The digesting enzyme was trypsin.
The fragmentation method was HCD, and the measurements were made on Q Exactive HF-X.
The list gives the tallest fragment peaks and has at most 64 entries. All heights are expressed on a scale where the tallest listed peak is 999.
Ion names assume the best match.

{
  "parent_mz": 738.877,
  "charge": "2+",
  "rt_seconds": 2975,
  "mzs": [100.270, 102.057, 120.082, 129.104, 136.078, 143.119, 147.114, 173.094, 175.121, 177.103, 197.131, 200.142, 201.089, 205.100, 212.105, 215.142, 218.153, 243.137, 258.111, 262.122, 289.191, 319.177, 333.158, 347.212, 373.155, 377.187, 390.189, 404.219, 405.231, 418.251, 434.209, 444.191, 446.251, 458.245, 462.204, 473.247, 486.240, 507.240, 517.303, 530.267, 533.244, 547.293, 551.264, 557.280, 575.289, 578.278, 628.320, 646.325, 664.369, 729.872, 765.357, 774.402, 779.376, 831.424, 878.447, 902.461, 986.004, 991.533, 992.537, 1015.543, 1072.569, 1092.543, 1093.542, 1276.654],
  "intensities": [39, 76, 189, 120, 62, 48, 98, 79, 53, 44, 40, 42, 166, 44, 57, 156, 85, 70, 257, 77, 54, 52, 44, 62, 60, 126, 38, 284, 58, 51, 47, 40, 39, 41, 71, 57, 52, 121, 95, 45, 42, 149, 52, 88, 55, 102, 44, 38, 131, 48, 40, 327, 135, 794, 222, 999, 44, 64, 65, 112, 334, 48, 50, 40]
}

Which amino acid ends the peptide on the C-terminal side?
Arginine, symbol R.

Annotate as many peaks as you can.
175.121 (y1), 319.177 (y3), 507.240 (y5), 578.278 (y6), 774.402 (y8), 831.424 (y9), 902.461 (y10), 1015.543 (y11), 1072.569 (y12), 1276.654 (y14), 201.089 (b2), 258.111 (b3), 462.204 (b5), 575.289 (b6), 646.325 (b7), 444.191 (b5-H2O), 557.280 (b6-H2O), 628.320 (b7-H2O), 173.094 (a2), 434.209 (a5), 547.293 (a6), 729.872 (p-H2O²⁺), 177.103 (internal GF-CO), 197.131 (internal PV), 205.100 (internal GF), 262.122 (internal GFG), 102.057 (imm(E)), 120.082 (imm(F))

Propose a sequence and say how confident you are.
#1 AEGFGIAGPVAGMSGR (prob. 0.99)

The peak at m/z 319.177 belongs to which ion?
m/z 319.177 represents y3, namely the last 3 residues (SGR), charge 1+.

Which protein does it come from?
Aldehyde-alcohol dehydrogenase (adhE, A0AB35G039, Leuconostoc gelidum), residues 312 to 327.

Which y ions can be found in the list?
y1, y3, y5, y6, y8, y9, y10, y11, y12 and y14.

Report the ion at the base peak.
The peak at m/z 902.461 is assigned to y10, which represents the last 10 residues (AGPVAGMSGR), charge 1+.